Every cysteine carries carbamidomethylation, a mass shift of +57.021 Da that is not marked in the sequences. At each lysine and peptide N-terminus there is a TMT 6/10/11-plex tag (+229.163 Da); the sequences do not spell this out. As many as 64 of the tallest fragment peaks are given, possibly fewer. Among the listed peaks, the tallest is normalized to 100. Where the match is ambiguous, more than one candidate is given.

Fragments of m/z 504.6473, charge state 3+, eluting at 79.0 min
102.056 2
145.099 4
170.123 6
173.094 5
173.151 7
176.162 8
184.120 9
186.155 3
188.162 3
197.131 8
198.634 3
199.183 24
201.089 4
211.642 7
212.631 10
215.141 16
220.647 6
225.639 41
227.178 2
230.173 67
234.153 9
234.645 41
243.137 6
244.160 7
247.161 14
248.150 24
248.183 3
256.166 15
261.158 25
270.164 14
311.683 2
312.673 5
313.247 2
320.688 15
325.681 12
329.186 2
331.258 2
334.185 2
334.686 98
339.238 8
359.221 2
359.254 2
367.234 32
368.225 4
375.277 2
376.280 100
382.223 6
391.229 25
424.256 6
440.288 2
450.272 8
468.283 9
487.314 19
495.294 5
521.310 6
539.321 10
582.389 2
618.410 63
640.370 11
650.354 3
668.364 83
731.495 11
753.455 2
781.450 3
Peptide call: HTAELLLEK (0.99)
Calculated monoisotopic mass: 1510.9125 Da
Precursor mass error: +5.0 ppm
Matched intensity: 82%
Bonds covered: 7 of 8
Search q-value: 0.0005
Protein match: 4Fe-4S ferredoxin-type domain-containing protein (Dhaf_3083, B8G045)
Position in protein: 704-712
Measured neutral mass: 1510.920 Da
Order not shown by the fragments: L7-E8
Explained peaks:
376.280  y1
334.686  b4^2+
668.364  b4
230.173  whole tag
618.410  y3
234.645  b2^2+
225.639  b2-H2O^2+
367.234  b1
261.158  b3-H2O^2+
391.229  b5^2+
199.183  LL-CO internal
487.314  y6^2+
215.141  EL-CO internal
270.164  b3^2+
325.681  b4-H2O^2+
640.370  a4
731.495  y4
539.321  b3
184.120  b1^2+
468.283  b2
339.238  a1
450.272  b2-H2O
244.160  y2-H2O^2+
521.310  b3-H2O
243.137  EL internal
382.223  b5-H2O^2+
173.094  TA internal
201.089  AE internal
145.099  TA-CO internal
781.450  b5
650.354  b4-H2O
102.056  immonium E
753.455  a5
359.254  y1-NH3
227.178  LL internal
440.288  a2

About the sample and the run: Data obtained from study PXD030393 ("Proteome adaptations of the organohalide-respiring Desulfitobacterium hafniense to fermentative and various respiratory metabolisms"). Sample organism: Desulfitobacterium hafniense DCB-2. Conditions of this sample: strain: DCB-2; material: cells; extract: OFF-Gel peptide fraction; fraction: 05. Digestion protease: trypsin. Instrument: Orbitrap Fusion Lumos (fragmentation by HCD).